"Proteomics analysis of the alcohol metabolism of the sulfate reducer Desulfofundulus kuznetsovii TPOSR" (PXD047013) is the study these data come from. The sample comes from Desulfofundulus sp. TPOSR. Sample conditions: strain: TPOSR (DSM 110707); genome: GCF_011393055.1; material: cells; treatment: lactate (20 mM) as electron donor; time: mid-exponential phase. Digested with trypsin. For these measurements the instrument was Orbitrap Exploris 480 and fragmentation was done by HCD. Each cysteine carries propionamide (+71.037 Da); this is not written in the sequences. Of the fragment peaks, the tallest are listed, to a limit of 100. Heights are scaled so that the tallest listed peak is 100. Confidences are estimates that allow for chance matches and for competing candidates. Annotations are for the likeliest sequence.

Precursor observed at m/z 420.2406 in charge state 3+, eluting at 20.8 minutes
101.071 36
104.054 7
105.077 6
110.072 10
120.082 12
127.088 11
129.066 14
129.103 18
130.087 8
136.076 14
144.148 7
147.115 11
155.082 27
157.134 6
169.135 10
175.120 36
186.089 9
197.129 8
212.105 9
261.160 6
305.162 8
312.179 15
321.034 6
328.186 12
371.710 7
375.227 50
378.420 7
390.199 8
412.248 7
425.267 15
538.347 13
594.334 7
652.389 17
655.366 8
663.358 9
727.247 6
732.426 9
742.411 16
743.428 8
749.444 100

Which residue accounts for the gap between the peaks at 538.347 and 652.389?
The gap equals 114.042 and corresponds to asparagine (N), which has a residue mass of 114.043.

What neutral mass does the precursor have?
M = (m/z − 1.00728) × 3 = 1257.700 Da.

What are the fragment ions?
101.071  a2
110.072  imm. H
127.088  int. GP-CO
129.066  b2
155.082  int. GP
169.135  int. PV-CO
175.120  y1
186.089  int. GQ
197.129  int. PV
212.105  int. PN
312.179  y2
375.227  y6 2+
425.267  y3
538.347  y4
594.334  y11 2+
652.389  y5
749.444  y6

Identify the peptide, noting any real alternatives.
{"AGQGPVPNLIHR": 0.99}

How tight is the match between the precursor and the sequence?
The error is +4.6 ppm, given a calculated m/z of 420.2387.